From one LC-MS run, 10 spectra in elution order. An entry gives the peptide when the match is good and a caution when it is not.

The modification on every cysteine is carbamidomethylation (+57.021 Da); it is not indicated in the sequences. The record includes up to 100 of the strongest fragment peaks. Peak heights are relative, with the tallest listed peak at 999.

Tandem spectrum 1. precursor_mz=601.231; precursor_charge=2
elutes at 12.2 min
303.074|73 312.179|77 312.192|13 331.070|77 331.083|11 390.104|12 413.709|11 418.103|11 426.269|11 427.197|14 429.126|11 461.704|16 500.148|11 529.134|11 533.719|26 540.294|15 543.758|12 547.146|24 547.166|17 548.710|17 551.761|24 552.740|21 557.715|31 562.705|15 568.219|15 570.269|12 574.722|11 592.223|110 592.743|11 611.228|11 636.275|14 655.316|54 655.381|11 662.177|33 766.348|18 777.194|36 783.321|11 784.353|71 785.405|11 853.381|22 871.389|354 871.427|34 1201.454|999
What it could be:
1) SY[Phospho]SEDDIHR, 99%
Assignments: [(1201.454, "p+"), (871.389, "y7+"), (592.223, "p-H2O++"), (312.179, "y2+"), (331.070, "b2+"), (303.074, "a2+"), (784.353, "y6+"), (655.316, "y5+"), (777.194, "b6+"), (662.177, "b5+"), (557.715, "y8++"), (547.146, "b4+"), (853.381, "y7-H2O+"), (766.348, "y6-H2O+"), (548.710, "y8-H2O++"), (540.294, "y4+"), (427.197, "y7-H2O++"), (390.104, "a3+"), (418.103, "b3+"), (529.134, "b4-H2O+")]

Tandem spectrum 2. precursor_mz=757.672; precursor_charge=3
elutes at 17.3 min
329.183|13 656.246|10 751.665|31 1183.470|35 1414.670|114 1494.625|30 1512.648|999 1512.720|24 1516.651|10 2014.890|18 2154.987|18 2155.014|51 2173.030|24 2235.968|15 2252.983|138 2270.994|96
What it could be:
1) QQQEELEAEHGT[Phospho]GDKPAAPR, 60%
Assignments: [(2270.994, "p+"), (751.665, "p-H2O+++"), (2014.890, "y18+")]

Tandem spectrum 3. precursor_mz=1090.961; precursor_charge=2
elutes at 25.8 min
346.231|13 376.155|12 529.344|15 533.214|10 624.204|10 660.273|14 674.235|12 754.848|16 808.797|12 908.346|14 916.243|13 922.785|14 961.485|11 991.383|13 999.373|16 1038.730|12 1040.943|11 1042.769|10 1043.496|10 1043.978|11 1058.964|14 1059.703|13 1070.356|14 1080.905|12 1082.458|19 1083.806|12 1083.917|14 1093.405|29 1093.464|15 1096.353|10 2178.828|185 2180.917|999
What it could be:
1) IM[Oxidation]DSSQNAY[Phospho]NEDTSALVAR, 20%
2) IM[Oxidation]DSS[Phospho]QNAYNEDTSALVAR, 15%
3) IM[Oxidation]DS[Phospho]SQNAYNEDTSALVAR, 15%
4) IM[Oxidation]DSSQNAYNEDTS[Phospho]ALVAR, 5%
Same sequence; the site is what is uncertain.
Assignments, assuming the first: [(2180.917, "p+"), (1082.458, "p-NH3++"), (529.344, "y5+"), (660.273, "b6-H2O+"), (1058.964, "p-CH4SO++"), (376.155, "b3+"), (961.485, "y9+")]

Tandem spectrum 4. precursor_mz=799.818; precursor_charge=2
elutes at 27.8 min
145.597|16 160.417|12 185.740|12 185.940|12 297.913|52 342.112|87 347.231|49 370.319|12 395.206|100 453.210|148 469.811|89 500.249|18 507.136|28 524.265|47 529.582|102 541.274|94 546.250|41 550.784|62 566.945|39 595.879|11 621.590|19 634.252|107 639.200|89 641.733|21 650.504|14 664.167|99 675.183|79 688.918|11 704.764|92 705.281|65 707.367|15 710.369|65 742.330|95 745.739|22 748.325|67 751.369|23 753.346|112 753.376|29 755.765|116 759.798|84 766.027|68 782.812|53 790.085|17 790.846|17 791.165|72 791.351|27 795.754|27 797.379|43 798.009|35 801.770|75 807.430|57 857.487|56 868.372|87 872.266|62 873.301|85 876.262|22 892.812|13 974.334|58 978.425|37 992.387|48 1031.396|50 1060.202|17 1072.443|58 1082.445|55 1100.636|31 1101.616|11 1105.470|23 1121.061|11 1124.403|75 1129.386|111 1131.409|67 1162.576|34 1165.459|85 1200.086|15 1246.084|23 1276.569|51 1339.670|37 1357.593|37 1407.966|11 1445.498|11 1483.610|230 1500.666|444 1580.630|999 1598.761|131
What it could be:
1) QNGGLAWS[Phospho]DDADGGR, 90%
Assignments: [(453.210, "b5-NH3+"), (1129.386, "y10+"), (541.274, "b6+"), (1124.403, "b10+"), (705.281, "y7+"), (872.266, "y8+"), (641.733, "y12-NH3++")]

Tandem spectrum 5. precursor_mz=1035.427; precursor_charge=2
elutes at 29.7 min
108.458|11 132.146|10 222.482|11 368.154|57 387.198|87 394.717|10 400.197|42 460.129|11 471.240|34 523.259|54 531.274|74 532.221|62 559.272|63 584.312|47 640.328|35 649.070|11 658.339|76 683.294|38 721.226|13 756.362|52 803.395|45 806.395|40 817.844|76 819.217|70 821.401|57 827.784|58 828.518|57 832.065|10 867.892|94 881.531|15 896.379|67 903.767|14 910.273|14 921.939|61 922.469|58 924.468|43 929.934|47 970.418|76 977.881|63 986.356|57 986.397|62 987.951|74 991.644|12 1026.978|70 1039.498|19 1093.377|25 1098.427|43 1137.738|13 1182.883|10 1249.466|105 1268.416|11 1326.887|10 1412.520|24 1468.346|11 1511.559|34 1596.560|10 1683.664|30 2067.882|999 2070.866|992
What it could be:
1) VGSESVVYTGDY[Phospho]NMTPDR, 35%
2) VGSESVVYT[Phospho]GDYNMTPDR, 30%
3) VGSESVVYTGDYNMT[Phospho]PDR, 20%
Same sequence; the site is what is uncertain.
Assignments, assuming the first: [(1249.466, "y10+"), (387.198, "y3+"), (658.339, "b7+"), (531.274, "a6+"), (559.272, "b6+"), (821.401, "b8+"), (803.395, "b8-H2O+"), (640.328, "b7-H2O+"), (1683.664, "b15+"), (1412.520, "y11+")]

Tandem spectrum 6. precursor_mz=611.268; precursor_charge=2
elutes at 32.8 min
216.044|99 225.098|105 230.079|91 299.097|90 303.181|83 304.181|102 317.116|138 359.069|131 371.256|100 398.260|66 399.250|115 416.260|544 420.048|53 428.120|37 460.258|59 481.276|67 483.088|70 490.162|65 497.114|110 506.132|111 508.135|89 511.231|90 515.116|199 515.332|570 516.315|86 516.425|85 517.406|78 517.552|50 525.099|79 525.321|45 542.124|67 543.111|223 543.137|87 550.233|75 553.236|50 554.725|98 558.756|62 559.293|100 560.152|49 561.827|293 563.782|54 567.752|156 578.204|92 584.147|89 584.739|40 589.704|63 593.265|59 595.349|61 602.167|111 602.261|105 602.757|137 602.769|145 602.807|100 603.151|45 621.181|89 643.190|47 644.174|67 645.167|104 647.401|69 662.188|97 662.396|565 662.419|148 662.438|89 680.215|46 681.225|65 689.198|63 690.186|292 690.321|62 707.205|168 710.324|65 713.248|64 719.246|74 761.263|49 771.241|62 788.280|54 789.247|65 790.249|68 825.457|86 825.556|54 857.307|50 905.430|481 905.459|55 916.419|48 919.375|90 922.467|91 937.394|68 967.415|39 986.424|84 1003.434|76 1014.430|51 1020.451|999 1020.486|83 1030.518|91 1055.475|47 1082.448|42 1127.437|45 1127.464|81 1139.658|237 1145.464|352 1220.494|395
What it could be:
1) SNDY[Phospho]FVLQR, 99%
Assignments: [(1020.451, "y7+"), (515.332, "y4+"), (662.396, "y5+"), (416.260, "y3+"), (905.430, "y6+"), (690.186, "b5-NH3+"), (543.111, "b4-NH3+"), (707.205, "b5+"), (567.752, "y8++"), (602.757, "p-NH3++"), (506.132, "internal DY[Phospho]F"), (602.261, "p-H2O++"), (216.044, "Imm-Y(ph)"), (230.079, "internal ND"), (299.097, "b3-H2O+"), (919.375, "b7+"), (303.181, "y2+"), (1003.434, "y7-NH3+"), (542.124, "b4-H2O+"), (789.247, "b6-NH3+"), (689.198, "b5-H2O+"), (558.756, "y8-H2O++"), (788.280, "b6-H2O+")]

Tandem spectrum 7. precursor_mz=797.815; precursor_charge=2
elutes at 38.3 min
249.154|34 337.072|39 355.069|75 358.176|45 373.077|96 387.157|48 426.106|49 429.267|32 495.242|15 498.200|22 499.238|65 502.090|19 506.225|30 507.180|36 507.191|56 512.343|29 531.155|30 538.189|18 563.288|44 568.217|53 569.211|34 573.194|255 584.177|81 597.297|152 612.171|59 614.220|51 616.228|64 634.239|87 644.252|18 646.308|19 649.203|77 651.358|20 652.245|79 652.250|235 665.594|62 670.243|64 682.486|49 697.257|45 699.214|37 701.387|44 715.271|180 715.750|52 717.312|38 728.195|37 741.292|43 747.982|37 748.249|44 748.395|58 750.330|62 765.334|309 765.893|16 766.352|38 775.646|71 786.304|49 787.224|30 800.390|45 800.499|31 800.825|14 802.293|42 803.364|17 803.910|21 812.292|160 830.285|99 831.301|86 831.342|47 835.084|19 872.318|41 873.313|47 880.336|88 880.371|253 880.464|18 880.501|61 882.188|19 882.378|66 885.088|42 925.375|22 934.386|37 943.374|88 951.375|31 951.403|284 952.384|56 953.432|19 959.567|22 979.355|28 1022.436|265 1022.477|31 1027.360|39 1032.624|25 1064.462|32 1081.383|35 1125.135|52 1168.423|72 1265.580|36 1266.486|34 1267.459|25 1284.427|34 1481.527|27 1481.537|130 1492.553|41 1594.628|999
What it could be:
1) ISEY[Phospho]AADIFY[Phospho]SR, 99%
Assignments: [(1594.628, "p+"), (765.334, "y5+"), (951.403, "y7+"), (1022.436, "y8+"), (573.194, "b4+"), (880.371, "y6+"), (652.250, "y4+"), (715.271, "b6+"), (812.292, "b7-H2O+"), (1481.537, "y11+"), (830.285, "b7+"), (943.374, "b8+"), (634.239, "y4-H2O+"), (697.257, "b6-H2O+"), (934.386, "y7-NH3+"), (925.375, "b8-H2O+")]

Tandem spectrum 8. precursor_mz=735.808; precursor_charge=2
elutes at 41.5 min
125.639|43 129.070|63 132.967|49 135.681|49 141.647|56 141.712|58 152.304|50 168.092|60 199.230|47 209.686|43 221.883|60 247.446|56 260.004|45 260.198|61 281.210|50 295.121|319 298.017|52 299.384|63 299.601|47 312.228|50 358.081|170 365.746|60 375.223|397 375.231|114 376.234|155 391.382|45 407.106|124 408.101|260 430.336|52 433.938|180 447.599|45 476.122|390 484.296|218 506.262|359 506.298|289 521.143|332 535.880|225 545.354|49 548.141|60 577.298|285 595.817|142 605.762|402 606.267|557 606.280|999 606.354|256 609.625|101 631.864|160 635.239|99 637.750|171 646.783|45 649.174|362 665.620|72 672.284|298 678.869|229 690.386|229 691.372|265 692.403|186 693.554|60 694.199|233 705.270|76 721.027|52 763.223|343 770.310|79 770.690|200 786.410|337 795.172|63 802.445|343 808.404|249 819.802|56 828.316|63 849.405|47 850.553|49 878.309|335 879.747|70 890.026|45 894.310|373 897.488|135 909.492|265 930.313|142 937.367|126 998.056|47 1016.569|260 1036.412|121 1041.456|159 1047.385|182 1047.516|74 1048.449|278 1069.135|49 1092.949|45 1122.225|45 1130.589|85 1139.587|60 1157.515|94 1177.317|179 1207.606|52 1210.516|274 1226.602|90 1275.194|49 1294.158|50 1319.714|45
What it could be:
1) EMYY[Phospho]NIAMDLK, 90%
2) EMY[Phospho]YNIAMDLK, 10%
Same sequence; the site is what is uncertain.
Assignments, assuming the first: [(606.267, "y9++ isotope"), (605.762, "y9++"), (375.223, "y3+"), (894.310, "b6+"), (649.174, "b4-H2O+"), (506.262, "y4+"), (763.223, "b5-H2O+"), (786.410, "y7-H2O+"), (521.143, "internal YY[Phospho]N"), (577.298, "y5+"), (1210.516, "y9+"), (690.386, "y6+"), (260.198, "y2+")]

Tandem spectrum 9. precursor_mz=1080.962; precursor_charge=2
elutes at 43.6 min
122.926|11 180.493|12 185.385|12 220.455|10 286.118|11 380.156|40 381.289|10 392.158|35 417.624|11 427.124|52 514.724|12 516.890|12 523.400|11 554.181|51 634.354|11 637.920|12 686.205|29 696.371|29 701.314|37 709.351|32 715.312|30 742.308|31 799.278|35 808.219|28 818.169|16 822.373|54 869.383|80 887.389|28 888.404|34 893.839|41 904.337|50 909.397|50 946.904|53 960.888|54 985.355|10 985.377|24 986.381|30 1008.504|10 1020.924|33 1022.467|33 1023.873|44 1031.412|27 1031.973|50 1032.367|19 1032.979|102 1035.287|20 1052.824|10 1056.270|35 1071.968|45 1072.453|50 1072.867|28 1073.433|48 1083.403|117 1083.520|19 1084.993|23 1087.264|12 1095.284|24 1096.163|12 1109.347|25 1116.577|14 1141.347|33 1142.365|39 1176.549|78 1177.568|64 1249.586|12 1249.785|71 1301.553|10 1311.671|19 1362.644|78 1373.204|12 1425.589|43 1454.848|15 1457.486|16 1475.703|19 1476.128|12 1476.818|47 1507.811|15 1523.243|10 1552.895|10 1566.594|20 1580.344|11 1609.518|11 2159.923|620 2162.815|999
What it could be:
1) S[Phospho]SATSGDIWPGLSAYDNSPR, 70%
2) SSAT[Phospho]SGDIWPGLSAYDNSPR, 10%
3) SS[Phospho]ATSGDIWPGLSAYDNSPR, 5%
Same sequence; the site is what is uncertain.
Assignments, assuming the first: [(1362.644, "y12+"), (1176.549, "y11+"), (822.373, "y7+"), (427.124, "b4+"), (1031.973, "p-H3PO4++"), (909.397, "y8+"), (1072.453, "p-NH3++"), (1071.968, "p-H2O++"), (701.314, "b8-H3PO4+"), (799.278, "b8+"), (686.205, "b7+"), (887.389, "b9-H3PO4+"), (985.377, "b9+"), (1475.703, "y13+")]

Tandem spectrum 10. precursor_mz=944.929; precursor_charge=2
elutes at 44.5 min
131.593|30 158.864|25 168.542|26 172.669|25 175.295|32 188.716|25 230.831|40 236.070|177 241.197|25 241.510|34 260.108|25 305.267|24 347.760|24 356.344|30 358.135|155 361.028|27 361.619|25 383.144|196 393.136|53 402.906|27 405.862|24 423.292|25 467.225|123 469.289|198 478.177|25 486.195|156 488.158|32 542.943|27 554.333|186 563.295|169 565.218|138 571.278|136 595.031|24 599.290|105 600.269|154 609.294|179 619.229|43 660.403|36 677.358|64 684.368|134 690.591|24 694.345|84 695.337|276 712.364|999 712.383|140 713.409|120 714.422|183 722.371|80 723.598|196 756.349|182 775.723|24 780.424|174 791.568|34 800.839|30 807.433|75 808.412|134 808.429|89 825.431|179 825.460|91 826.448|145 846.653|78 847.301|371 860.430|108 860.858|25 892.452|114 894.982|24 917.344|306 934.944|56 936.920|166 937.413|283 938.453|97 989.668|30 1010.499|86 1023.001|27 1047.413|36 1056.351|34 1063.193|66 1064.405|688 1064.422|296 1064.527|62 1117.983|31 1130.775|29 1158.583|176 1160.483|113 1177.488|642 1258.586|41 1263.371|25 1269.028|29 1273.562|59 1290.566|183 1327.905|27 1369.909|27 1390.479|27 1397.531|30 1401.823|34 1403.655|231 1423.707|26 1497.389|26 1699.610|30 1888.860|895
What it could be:
1) NENQLIIFADDTY[Phospho]PR, 99%
Assignments: [(712.364, "b6+"), (1888.860, "p+"), (1064.405, "y8+"), (1177.488, "y9+"), (917.344, "y7+"), (695.337, "b6-NH3+"), (1403.655, "y11+"), (1290.566, "y10+"), (1158.583, "b10+"), (486.195, "b4+"), (358.135, "b3+"), (684.368, "a6+"), (808.412, "b7-NH3+"), (1160.483, "y9-NH3+"), (599.290, "b5+"), (825.460, "b7+"), (694.345, "b6-H2O+"), (807.433, "b7-H2O+"), (1273.562, "y10-NH3+")]

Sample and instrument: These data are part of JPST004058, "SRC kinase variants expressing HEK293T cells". Derived from Homo sapiens. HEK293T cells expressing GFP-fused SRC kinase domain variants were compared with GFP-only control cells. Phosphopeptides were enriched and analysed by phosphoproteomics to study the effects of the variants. Recorded for this sample: strain: HEK293T; material: cell lysate; extract: TiO2 phosphopeptide enrichment. Proteolysis: trypsin.